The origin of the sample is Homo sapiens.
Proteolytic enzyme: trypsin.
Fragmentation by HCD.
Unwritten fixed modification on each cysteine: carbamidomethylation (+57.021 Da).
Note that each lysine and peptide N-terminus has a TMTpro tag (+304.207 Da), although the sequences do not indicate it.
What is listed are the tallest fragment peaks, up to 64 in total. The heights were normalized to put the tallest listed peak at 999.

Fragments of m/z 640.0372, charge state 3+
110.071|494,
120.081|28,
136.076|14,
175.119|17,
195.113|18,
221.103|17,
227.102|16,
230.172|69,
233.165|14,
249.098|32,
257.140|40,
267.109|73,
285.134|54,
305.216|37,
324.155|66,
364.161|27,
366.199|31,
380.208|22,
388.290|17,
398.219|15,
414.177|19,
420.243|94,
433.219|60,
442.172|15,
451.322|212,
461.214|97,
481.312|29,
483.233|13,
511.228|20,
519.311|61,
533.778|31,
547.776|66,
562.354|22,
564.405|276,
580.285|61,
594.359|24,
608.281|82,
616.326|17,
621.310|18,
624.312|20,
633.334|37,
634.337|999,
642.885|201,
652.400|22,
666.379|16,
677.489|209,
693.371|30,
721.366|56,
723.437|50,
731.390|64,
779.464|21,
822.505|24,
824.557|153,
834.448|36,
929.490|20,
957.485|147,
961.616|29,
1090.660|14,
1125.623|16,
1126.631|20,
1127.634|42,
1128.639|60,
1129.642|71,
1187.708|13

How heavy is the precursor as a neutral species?
Mass (neutral) 1917.090 Da, computed as (m/z − 1.00728) × 3.

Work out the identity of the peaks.
immonium H: 110.071
immonium F: 120.081
int. PP: 195.113
int. PE: 227.102
int. EH-H2O: 249.098
int. HF-CO: 257.140
int. EH: 267.109
int. HF: 285.134
intact tag: 305.216
int. PPE: 324.155
int. PEH: 364.161
int. HFI: 398.219
int. EHF: 414.177
b1: 420.243
y1: 451.322
int. PPEH: 461.214
y5++: 481.312
int. PEHF: 511.228
b2: 519.311
b7++: 547.776
y2: 564.405
y7++: 594.359
int. PPEHF: 608.281
b3-H2O: 616.326
b8++: 621.310
int. PEHFI: 624.312
b3: 634.337
y8++: 642.885
y3: 677.489
int. PPEHFI: 721.366
b4: 731.390
y4: 824.557
a6: 929.490
b6: 957.485
y5: 961.616
y6: 1090.660
y7: 1187.708

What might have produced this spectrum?
DVDPPEHFILK, firm

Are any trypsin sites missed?
None were missed.

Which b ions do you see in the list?
b1, b2, b3, b4, b6, b7 and b8.